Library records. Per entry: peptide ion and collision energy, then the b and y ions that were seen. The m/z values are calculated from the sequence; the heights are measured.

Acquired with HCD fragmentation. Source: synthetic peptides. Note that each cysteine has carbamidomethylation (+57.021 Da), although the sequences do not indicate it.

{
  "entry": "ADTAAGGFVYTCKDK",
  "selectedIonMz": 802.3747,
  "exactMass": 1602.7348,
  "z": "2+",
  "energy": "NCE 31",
  "peaks": [[147.113, 6.6, "y_1"], [187.071, 11.7, "b_2"], [262.140, 6.8, "y_2"], [288.119, 37.3, "b_3"], [359.156, 26.6, "b_4"], [390.235, 8.0, "y_3"], [430.193, 15.9, "b_5"], [487.215, 4.2, "b_6"], [544.236, 8.5, "b_7"], [550.265, 20.7, "y_4"], [587.782, 14.6, "y_10 2+"], [623.300, 31.0, "y_11 2+"], [651.313, 29.8, "y_5"], [658.819, 22.7, "y_12 2+"], [691.305, 4.9, "b_8"], [709.343, 25.8, "y_13 2+"], [766.856, 3.6, "y_14 2+"], [790.373, 4.2, "b_9"], [814.376, 46.7, "y_6"], [913.445, 26.4, "y_7"], [953.436, 3.7, "b_10"], [1060.513, 18.1, "y_8"], [1117.535, 26.1, "y_9"], [1174.556, 100.0, "y_10"], [1245.593, 52.6, "y_11"], [1316.630, 11.7, "y_12"], [1417.678, 5.2, "y_13"]]
}

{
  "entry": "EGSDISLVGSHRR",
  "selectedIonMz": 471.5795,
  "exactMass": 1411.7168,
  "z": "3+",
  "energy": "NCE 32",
  "peaks": [[175.119, 5.9, "y_1"], [187.071, 0.9, "b_2"], [234.643, 0.5, "y_3 2+"], [278.159, 0.4, "y_4 2+"], [306.670, 6.3, "y_5 2+"], [356.204, 10.3, "y_6 2+"], [412.746, 16.3, "y_7 2+"], [456.262, 100.0, "y_8 2+"], [468.279, 0.4, "y_3"], [512.804, 34.8, "y_9 2+"], [555.311, 1.0, "y_4"], [570.318, 14.5, "y_10 2+"], [612.332, 2.2, "y_5"], [613.834, 10.1, "y_11 2+"], [642.344, 9.9, "y_12 2+"], [711.401, 1.6, "y_6"], [911.517, 0.4, "y_8"]]
}

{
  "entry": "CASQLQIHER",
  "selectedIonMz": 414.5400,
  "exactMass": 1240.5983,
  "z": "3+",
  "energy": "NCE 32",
  "peaks": [[175.119, 74.8, "y_1"], [221.114, 18.3, "y_3 2+"], [232.075, 26.3, "b_2"], [277.656, 6.7, "y_4 2+"], [304.162, 36.1, "y_2"], [319.107, 11.2, "b_3"], [341.685, 4.8, "y_5 2+"], [441.220, 100.0, "y_3"], [447.166, 12.1, "b_4"], [505.773, 12.2, "y_8 2+"], [554.305, 90.5, "y_4"], [560.250, 6.6, "b_5"], [682.363, 74.4, "y_5"], [795.447, 59.3, "y_6"]]
}

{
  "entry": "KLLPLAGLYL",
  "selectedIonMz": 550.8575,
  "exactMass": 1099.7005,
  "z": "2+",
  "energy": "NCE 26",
  "peaks": [[132.102, 31.9, "y_1"], [242.186, 2.1, "b_2"], [295.165, 69.6, "y_2"], [318.726, 1.3, "b_6 2+"], [347.237, 5.8, "b_7 2+"], [355.270, 29.2, "b_3"], [403.779, 8.7, "b_8 2+"], [408.249, 1.2, "y_3"], [465.271, 1.8, "y_4"], [485.310, 5.1, "b_9 2+"], [536.308, 2.5, "y_5"], [565.407, 5.9, "b_5"], [636.444, 10.1, "b_6"], [649.392, 0.8, "y_6"], [693.466, 30.0, "b_7"], [746.445, 28.4, "y_7"], [806.550, 100.0, "b_8"], [859.529, 2.5, "y_8"], [969.613, 38.6, "b_9"]]
}

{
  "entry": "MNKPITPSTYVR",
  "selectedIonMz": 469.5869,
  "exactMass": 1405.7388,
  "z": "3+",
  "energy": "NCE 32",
  "peaks": [[175.119, 17.2, "y_1"], [219.129, 0.6, "y_3 2+"], [246.091, 10.0, "b_2"], [269.653, 0.7, "y_4 2+"], [274.187, 8.1, "y_2"], [292.665, 0.4, "b_5 2+"], [343.189, 1.7, "b_6 2+"], [361.695, 45.2, "y_6 2+"], [374.186, 4.5, "b_3"], [391.715, 0.9, "b_7 2+"], [412.219, 1.3, "y_7 2+"], [437.251, 19.7, "y_3"], [471.238, 3.5, "b_4"], [517.287, 3.1, "y_9 2+"], [538.298, 40.6, "y_4"], [581.335, 3.0, "y_10 2+"], [584.323, 7.4, "b_5"], [625.330, 72.1, "y_5"], [638.356, 1.0, "y_11 2+"], [685.370, 8.4, "b_6"], [722.383, 100.0, "y_6"], [823.431, 8.8, "y_7"], [936.515, 2.4, "y_8"], [1033.568, 16.1, "y_9"]]
}

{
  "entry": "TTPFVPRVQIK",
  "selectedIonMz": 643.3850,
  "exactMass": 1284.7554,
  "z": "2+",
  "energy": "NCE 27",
  "peaks": [[147.113, 1.9, "y_1"], [203.103, 5.5, "b_2"], [260.197, 1.1, "y_2"], [388.255, 0.2, "y_3"], [420.277, 0.7, "y_7 2+"], [447.224, 1.2, "b_4"], [493.811, 0.3, "y_8 2+"], [542.337, 100.0, "y_9 2+"], [546.292, 1.0, "b_5"], [592.861, 3.4, "y_10 2+"], [740.478, 13.1, "y_6"], [839.546, 3.5, "y_7"], [986.615, 3.3, "y_8"], [1026.573, 0.8, "b_9"], [1083.667, 14.6, "y_9"], [1139.657, 0.9, "b_10"]]
}

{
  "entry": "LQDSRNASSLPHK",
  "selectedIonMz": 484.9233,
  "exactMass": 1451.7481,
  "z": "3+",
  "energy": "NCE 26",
  "peaks": [[147.113, 3.1, "y_1"], [242.150, 16.1, "b_2"], [284.172, 1.2, "y_2"], [334.690, 1.2, "y_6 2+"], [357.177, 2.6, "b_3"], [357.680, 1.2, "b_6 2+"], [381.224, 7.5, "y_3"], [393.199, 3.3, "b_7 2+"], [436.715, 1.6, "b_8 2+"], [480.231, 2.1, "b_9 2+"], [505.281, 1.5, "y_9 2+"], [548.797, 16.4, "y_10 2+"], [581.341, 4.2, "y_5"], [606.310, 100.0, "y_11 2+"], [653.829, 2.7, "b_12 2+"], [668.373, 4.7, "y_6"], [670.339, 46.0, "y_12 2+"], [785.390, 1.3, "b_7"], [959.454, 2.1, "b_9"], [1072.538, 1.2, "b_10"]]
}

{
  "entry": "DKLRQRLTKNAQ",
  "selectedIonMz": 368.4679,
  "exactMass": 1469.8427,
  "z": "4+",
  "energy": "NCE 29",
  "peaks": [[147.076, 62.5, "y_1"], [218.114, 8.4, "y_2"], [244.129, 3.6, "b_2"], [257.161, 3.2, "b_4 2+"], [266.496, 2.5, "b_6 3+"], [321.190, 4.9, "b_5 2+"], [337.695, 6.9, "y_6 2+"], [337.873, 1.5, "b_8 3+"], [357.213, 100.0, "b_3"], [372.220, 6.3, "y_9 3+"], [380.572, 16.7, "b_9 3+"], [399.241, 5.8, "b_6 2+"], [409.914, 90.7, "y_10 3+"], [418.586, 39.8, "b_10 3+"], [442.265, 55.4, "b_11 3+"], [452.613, 40.5, "y_11 3+"], [455.783, 1.9, "b_7 2+"], [479.775, 2.3, "y_8 2+"], [506.307, 13.5, "b_8 2+"], [570.354, 36.1, "b_9 2+"], [627.375, 19.8, "b_10 2+"], [674.383, 1.6, "y_6"]]
}

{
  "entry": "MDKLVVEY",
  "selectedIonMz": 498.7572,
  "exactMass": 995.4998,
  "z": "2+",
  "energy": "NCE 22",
  "peaks": [[182.081, 100.0, "y_1"], [247.075, 8.3, "b_2"], [311.124, 22.9, "y_2"], [343.699, 3.1, "b_6 2+"], [375.170, 3.7, "b_3"], [408.220, 25.5, "b_7 2+"], [410.192, 14.3, "y_3"], [488.254, 6.6, "b_4"], [509.261, 2.4, "y_4"], [587.322, 38.4, "b_5"], [622.345, 1.8, "y_5"], [686.391, 63.2, "b_6"], [750.440, 14.6, "y_6"], [815.433, 89.1, "b_7"], [865.467, 32.0, "y_7"]]
}

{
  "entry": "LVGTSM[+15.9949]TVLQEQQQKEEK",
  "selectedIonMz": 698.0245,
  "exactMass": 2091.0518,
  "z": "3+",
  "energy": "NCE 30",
  "peaks": [[147.113, 7.2, "y_1"], [203.103, 0.8, "y_3 2+"], [213.160, 33.8, "b_2"], [270.181, 4.5, "b_3"], [276.155, 9.0, "y_2"], [405.198, 7.2, "y_3"], [459.238, 1.3, "y_7 2+"], [523.759, 1.5, "y_8 2+"], [533.293, 6.8, "y_4"], [587.789, 3.1, "y_9 2+"], [644.331, 12.1, "y_10 2+"], [661.352, 5.6, "y_5"], [693.865, 5.8, "y_11 2+"], [706.344, 2.8, "b_7"], [744.389, 13.4, "y_12 2+"], [789.410, 5.7, "y_6"], [805.412, 1.4, "b_8"], [817.906, 11.5, "y_13 2+"], [861.422, 17.7, "y_14 2+"], [908.959, 28.4, "b_16 2+"], [911.946, 8.7, "y_15 2+"], [917.469, 6.4, "y_7"], [940.457, 100.0, "y_16 2+"], [989.991, 11.0, "y_17 2+"], [1046.511, 9.4, "y_8"], [1174.570, 9.5, "y_9"], [1175.598, 4.5, "b_11"], [1287.654, 16.9, "y_10"], [1386.722, 3.5, "y_11"], [1487.770, 3.1, "y_12"]]
}

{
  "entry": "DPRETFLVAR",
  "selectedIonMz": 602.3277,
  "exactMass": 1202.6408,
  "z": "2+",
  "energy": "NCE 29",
  "peaks": [[175.119, 0.9, "y_1"], [246.156, 0.1, "y_2"], [345.224, 0.1, "y_3"], [458.309, 0.1, "y_4"], [496.288, 0.4, "y_8 2+"], [544.814, 100.0, "y_9 2+"], [605.377, 0.1, "y_5"], [706.425, 0.3, "y_6"], [835.467, 0.6, "y_7"]]
}